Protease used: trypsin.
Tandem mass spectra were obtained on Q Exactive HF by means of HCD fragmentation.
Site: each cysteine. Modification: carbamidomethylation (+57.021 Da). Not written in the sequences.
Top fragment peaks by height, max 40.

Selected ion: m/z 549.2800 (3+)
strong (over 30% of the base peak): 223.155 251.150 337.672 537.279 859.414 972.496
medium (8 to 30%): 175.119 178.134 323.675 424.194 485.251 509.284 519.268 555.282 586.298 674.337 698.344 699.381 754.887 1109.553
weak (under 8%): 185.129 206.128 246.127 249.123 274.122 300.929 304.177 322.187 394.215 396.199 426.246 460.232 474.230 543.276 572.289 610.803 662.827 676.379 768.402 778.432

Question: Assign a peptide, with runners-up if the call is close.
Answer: HIASQHLCLTFYR, 99%

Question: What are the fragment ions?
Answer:
175.119,y1
485.251,y3
586.298,y4
699.381,y5
859.414,y6
972.496,y7
1109.553,y8
555.282,y8++
662.827,y10++
698.344,y11++
754.887,y12++
251.150,b2
322.187,b3
537.279,b5
674.337,b6
337.672,b6++
394.215,b7++
474.230,b8++
610.803,y9-NH3++
304.177,b3-H2O
519.268,b5-H2O
572.289,b10-H2O++
223.155,a2
509.284,a5
543.276,parent-H2O+++
185.129,IA internal
246.127,LC-CO internal
249.123,TF internal
274.122,LC internal
424.194,ASQH internal

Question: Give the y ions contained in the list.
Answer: y1, y3, y4, y5, y6, y7, y8, y10, y11 and y12.